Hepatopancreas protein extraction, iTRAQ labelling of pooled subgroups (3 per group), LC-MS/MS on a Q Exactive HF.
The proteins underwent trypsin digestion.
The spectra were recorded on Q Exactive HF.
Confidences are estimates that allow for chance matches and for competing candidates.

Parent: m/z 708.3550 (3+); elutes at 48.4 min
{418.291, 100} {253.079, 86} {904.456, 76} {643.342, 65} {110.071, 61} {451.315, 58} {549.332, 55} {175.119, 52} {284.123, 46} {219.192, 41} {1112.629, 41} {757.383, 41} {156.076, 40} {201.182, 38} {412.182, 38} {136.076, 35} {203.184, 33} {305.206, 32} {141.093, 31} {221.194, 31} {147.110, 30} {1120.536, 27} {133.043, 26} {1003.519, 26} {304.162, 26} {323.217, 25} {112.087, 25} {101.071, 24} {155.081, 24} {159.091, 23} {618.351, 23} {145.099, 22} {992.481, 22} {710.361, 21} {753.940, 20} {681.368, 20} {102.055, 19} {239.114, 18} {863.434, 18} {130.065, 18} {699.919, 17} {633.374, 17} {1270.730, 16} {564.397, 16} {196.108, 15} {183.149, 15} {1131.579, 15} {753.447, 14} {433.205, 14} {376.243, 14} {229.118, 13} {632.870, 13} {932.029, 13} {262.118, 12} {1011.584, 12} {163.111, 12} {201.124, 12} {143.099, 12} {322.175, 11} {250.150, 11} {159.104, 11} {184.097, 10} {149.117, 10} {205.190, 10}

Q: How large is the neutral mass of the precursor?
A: A neutral mass of 2122.043 Da follows from (m/z − 1.00728) × 3.

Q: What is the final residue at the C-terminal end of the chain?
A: Residue: arginine (R).

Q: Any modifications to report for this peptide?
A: Yes, this peptide has an iTRAQ 8-plex tag on the N-terminus and carbamidomethylation on C3.

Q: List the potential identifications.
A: [+304.2054]-LMC[+57.0215]PGEQVFNPIEER
Chance of being right: 0.99

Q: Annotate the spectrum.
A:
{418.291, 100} [b1] {253.079, 86} [?] {904.456, 76} [y7] {643.342, 65} [y5] {110.071, 61} [?] {451.315, 58} [?] {549.332, 55} [b2] {175.119, 52} [y1] {284.123, 46} [int PGE] {219.192, 41} [?] {1112.629, 41} [?] {757.383, 41} [y6] {156.076, 40} [?] {201.182, 38} [?] {412.182, 38} [int PGEQ] {136.076, 35} [?] {203.184, 33} [?] {305.206, 32} [?] {141.093, 31} [?] {221.194, 31} [?] {147.110, 30} [?] {1120.536, 27} [b7] {133.043, 26} [immonium C(cam)] {1003.519, 26} [y8] {304.162, 26} [y2] {323.217, 25} [?] {112.087, 25} [immonium R-NH3] {101.071, 24} [immonium Q] {155.081, 24} [?] {159.091, 23} [?] {618.351, 23} [?] {145.099, 22} [?] {992.481, 22} [b6] {710.361, 21} [?] {753.940, 20} [?] {681.368, 20} [a3] {102.055, 19} [immonium E] {239.114, 18} [?] {863.434, 18} [b5] {130.065, 18} [?] {699.919, 17} [?] {633.374, 17} [?] {1270.730, 16} [?] {564.397, 16} [?] {196.108, 15} [?] {183.149, 15} [?] {1131.579, 15} [y9] {753.447, 14} [?] {433.205, 14} [y3] {376.243, 14} [?] {229.118, 13} [?] {632.870, 13} [?] {932.029, 13} [?] {262.118, 12} [?] {1011.584, 12} [?] {163.111, 12} [?] {201.124, 12} [?] {143.099, 12} [?] {322.175, 11} [y5 2+] {250.150, 11} [?] {159.104, 11} [?] {184.097, 10} [?] {149.117, 10} [?] {205.190, 10} [?]